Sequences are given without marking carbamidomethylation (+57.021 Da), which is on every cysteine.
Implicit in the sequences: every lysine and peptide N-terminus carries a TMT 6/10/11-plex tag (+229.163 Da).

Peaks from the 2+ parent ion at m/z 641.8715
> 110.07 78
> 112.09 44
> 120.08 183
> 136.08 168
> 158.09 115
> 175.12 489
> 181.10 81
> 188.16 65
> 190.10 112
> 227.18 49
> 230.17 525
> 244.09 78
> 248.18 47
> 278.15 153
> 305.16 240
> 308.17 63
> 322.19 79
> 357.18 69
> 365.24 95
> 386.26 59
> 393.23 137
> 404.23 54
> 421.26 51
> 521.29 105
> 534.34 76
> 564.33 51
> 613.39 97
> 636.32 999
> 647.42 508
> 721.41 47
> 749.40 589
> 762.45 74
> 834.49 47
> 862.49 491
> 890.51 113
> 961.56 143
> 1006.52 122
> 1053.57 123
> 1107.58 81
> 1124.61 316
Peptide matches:
1. YQDILVFR (prob. 99%)
Chemical formula: C58[13C]4H96N13[15N]O15
Calculated mass: 1281.7284 Da
Bond coverage: 7 of 7
Protein match: Spermidine synthase (SRM, P19623)
Position in protein: 48-55
Protein's organism: Homo sapiens
Precursor neutral mass: 1281.728 Da
Stretches of unproven order: none
Ion assignments: y1 at 175.12, y2 at 322.19, y3 at 421.26, y4 at 534.34, y5 at 647.42, y6 at 762.45, y7 at 890.51, b1 at 393.23, b2 at 521.29, b3 at 636.32, b4 at 749.40, b5 at 862.49, b6 at 961.56, y1-NH3 at 158.09, y2-NH3 at 305.16, y3-NH3 at 404.23, a1 at 365.24, a4 at 721.41, a5 at 834.49, IL internal at 227.18, QD internal at 244.09, QDI internal at 357.18, imm(R-NH3) at 112.09, imm(F) at 120.08, imm(Y) at 136.08, cleaved tag at 230.17

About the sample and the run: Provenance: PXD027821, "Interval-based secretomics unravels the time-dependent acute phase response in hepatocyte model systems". Organism(s): Homo sapiens. Sample conditions: material: secretome (cell culture supernatant). The enzyme used for digestion was trypsin. The instrument in this experiment was Q Exactive.